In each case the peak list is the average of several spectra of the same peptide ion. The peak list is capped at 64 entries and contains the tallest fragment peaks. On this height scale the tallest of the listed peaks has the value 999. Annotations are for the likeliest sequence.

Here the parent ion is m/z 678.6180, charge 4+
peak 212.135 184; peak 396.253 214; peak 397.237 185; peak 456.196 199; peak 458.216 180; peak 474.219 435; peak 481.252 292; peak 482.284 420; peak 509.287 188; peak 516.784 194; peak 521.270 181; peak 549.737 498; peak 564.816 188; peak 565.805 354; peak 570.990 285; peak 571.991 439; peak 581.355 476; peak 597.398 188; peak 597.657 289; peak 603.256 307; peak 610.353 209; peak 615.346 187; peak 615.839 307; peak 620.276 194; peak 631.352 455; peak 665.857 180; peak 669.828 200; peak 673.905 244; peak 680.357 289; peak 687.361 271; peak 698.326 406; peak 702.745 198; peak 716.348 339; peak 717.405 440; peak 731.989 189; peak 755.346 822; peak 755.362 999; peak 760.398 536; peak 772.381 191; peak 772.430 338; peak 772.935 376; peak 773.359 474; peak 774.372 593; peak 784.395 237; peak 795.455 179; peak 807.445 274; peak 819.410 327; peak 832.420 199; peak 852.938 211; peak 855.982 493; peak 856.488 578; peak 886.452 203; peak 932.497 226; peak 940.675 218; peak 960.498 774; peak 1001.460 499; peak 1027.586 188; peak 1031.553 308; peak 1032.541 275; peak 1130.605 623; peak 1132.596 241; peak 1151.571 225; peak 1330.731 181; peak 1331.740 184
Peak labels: y5 631.352; y6 +E 760.398; y8 +SL 960.498; y9 +A 1031.553; y10 +V 1130.605; y10(2+) 565.805; y11(2+) +V 615.346; y12 +T 1330.731; y12(2+) 665.857; y15(2+) +ALV 807.445; y16(2+) +P 855.982; y16(3+) 570.990; b4 474.219; b5 +E 603.256; b6 +I 716.348; b7 +G 773.359; b8 +L 886.452; b9 +D 1001.460; b4-H2O 456.196; b6-H2O 698.326; b7-H2O 755.362; b11-H2O 1151.571; b16-NH3(2+) 832.420; b20-NH3(2+) 1032.541; internal PALVTV 581.355; y16(2+) M+1 856.488; y12 M+1 1331.740
Potential peptides:
* ESKEEIGLDPALVTVVASLEHFLSK - 99%
Formula: C122H199N29O40 | Calculated monoisotopic mass: 2710.4429 Da | Matched intensity: 50% | Cleavages seen: 14 of 24

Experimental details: Sample species: Zea mays. The spectra were recorded with CID fragmentation.